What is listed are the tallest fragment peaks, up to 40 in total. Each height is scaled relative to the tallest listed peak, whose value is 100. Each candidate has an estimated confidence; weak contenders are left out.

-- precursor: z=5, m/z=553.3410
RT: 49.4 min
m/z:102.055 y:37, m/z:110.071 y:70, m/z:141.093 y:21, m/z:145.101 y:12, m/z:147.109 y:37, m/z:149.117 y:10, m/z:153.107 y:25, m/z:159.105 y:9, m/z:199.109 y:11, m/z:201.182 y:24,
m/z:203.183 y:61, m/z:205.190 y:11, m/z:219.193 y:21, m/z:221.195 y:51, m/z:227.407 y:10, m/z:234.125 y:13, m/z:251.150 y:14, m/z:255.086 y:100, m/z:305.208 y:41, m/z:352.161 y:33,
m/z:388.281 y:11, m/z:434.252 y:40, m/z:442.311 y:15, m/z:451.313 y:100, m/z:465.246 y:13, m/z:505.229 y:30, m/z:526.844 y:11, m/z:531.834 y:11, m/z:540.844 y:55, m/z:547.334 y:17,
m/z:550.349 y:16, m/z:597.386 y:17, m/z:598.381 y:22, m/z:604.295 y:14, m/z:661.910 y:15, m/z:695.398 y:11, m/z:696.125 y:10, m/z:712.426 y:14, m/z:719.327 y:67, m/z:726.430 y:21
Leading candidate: [iTRAQ8plex]-EITK[iTRAQ8plex]LEEVLTDK[iTRAQ8plex]K[iTRAQ8plex]
Posterior probability: 0.99
Calculated mass: 2761.6876 Da
Error: -6.9 ppm
Bonds covered: 9 of 12
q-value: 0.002
From protein: Glutathione S-transferase omega (LOC102190016, A0A452E5X4)
Protein positions: 149-161
Species: Capra hircus
Residues whose order the peaks leave open: T3-K4, V8-L9, T10-D11
Labelled peaks:
m/z:102.055 y:37 ann:immonium E, m/z:110.071 y:70 ann:n/a, m/z:141.093 y:21 ann:n/a, m/z:145.101 y:12 ann:n/a, m/z:147.109 y:37 ann:n/a, m/z:149.117 y:10 ann:n/a, m/z:153.107 y:25 ann:n/a, m/z:159.105 y:9 ann:n/a, m/z:199.109 y:11 ann:n/a, m/z:201.182 y:24 ann:n/a,
m/z:203.183 y:61 ann:n/a, m/z:205.190 y:11 ann:n/a, m/z:219.193 y:21 ann:n/a, m/z:221.195 y:51 ann:n/a, m/z:227.407 y:10 ann:n/a, m/z:234.125 y:13 ann:n/a, m/z:251.150 y:14 ann:n/a, m/z:255.086 y:100 ann:n/a, m/z:305.208 y:41 ann:n/a, m/z:352.161 y:33 ann:n/a,
m/z:388.281 y:11 ann:n/a, m/z:434.252 y:40 ann:b1, m/z:442.311 y:15 ann:y2²⁺, m/z:451.313 y:100 ann:y1, m/z:465.246 y:13 ann:n/a, m/z:505.229 y:30 ann:n/a, m/z:526.844 y:11 ann:n/a, m/z:531.834 y:11 ann:b4-H2O²⁺, m/z:540.844 y:55 ann:b4²⁺, m/z:547.334 y:17 ann:b2,
m/z:550.349 y:16 ann:y4²⁺, m/z:597.386 y:17 ann:b5²⁺, m/z:598.381 y:22 ann:y5-NH3²⁺, m/z:604.295 y:14 ann:n/a, m/z:661.910 y:15 ann:b6²⁺, m/z:695.398 y:11 ann:n/a, m/z:696.125 y:10 ann:n/a, m/z:712.426 y:14 ann:y7-NH3²⁺, m/z:719.327 y:67 ann:n/a, m/z:726.430 y:21 ann:b7²⁺

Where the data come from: organism=Capra hircus. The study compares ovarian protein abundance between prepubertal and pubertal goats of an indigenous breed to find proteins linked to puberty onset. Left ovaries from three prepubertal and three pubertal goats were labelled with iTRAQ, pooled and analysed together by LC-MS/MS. Sample conditions: strain: Anhui white goat; material: ovary; itraq mix: prepubertal and pubertal ovaries. Digestion was done with trypsin. Analysis was carried out on Q Exactive HF.